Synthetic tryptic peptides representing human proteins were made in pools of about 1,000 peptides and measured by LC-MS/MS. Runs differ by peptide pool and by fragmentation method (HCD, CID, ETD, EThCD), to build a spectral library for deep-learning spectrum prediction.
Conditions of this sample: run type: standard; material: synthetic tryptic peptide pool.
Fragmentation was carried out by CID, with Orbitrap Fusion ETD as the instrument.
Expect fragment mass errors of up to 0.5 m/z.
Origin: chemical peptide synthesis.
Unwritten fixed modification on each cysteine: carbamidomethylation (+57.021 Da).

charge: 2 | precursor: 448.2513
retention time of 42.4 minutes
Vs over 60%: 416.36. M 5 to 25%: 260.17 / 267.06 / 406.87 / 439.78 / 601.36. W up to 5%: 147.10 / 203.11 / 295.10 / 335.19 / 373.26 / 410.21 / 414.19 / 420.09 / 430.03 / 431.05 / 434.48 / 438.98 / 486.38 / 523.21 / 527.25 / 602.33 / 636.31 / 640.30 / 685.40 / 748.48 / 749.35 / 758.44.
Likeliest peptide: M(+15.99)FDLLLK 0.99
Mass error: -0.5 ppm
Backbone bonds with an ion: 6 of 6
Neutral mass: 894.488 Da
Residues whose order the peaks leave open: none
Peaks accounted for:
y(1)+: 147.10
y(2)+: 260.17
y(3)+: 373.26
y(4)+: 486.38
y(5)+: 601.36
y(6)+: 748.48
b(2)+: 295.10
b(3)+: 410.21
b(4)+: 523.21
b(5)+: 636.31
b(6)+: 749.35
a(2)+: 267.06
y(5)+ isotope: 602.33